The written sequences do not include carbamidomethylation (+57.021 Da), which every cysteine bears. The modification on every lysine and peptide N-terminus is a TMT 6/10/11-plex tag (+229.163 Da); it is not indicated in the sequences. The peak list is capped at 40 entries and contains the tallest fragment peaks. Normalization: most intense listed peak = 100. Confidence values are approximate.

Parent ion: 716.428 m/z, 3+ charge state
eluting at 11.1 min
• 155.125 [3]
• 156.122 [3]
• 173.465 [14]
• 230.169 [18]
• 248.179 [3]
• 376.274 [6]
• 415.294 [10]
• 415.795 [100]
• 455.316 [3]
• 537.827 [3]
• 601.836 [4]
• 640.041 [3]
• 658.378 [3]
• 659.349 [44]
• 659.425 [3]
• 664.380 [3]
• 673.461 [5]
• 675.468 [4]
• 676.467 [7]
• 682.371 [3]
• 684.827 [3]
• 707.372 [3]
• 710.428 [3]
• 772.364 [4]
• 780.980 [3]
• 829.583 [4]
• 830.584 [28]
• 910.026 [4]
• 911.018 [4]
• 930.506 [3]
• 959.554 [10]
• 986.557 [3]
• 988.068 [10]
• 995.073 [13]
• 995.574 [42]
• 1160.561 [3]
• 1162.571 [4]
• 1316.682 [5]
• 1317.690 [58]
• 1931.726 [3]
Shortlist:
  VEEKEEDPKK - confident, 99%
Formula: C84[13C]16H167N17[15N]4O29 | Bonds covered: 6 of 9 | Protein: glycine--tRNA ligase (CTHT_0023340, G0S4S3) | Observed mass: 2146.262 Da
Fragment ions: 415.795 = y3++, 1317.690 = b7, 659.349 = b7++, 830.584 = y3, 230.169 = intact tag, 376.274 = y1, 910.026 = y9++, 601.836 = b6++, 780.980 = y7++, 710.428 = precursor-H2O+++, 537.827 = y5++, 455.316 = int. PK

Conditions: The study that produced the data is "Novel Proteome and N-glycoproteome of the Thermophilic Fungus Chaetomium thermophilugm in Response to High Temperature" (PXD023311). The biological source of the sample is Thermochaetoides thermophila. Sample details: strain: CGMCC 3.17990; material: mycelium; medium: CCM medium; time: 3 days growth; temperature: 30, 50 and 55 °C mixed in one TMT set; fraction: 6. Cleaved with trypsin. Tandem mass spectra were obtained on Q Exactive Plus by means of HCD fragmentation.